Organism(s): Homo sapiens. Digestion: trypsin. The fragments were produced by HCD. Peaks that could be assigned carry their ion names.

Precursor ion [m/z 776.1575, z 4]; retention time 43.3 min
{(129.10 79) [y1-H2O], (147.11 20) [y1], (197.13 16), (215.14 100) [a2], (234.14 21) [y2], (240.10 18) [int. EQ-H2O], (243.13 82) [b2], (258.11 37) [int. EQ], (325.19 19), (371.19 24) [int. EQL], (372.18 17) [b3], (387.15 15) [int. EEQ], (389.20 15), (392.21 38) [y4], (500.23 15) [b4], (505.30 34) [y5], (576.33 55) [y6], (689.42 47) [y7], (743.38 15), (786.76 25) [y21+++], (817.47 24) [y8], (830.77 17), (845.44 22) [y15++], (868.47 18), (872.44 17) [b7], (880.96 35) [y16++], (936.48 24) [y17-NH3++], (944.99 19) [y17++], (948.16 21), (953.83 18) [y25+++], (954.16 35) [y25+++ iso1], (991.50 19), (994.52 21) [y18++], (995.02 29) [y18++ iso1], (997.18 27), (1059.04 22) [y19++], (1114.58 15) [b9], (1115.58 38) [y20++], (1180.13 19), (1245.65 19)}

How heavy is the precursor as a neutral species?
That works out to 3100.601 Da: (m/z − 1.00728) × 4.

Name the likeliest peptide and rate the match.
- LEEQLMKLEVQATDREENKQIALGTSK | almost certain, 99%

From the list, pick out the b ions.
b2, b3, b4, b7 and b9.

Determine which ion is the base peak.
m/z 215.14, ion a2, the first 2 residues (LE), charge 1+, minus CO.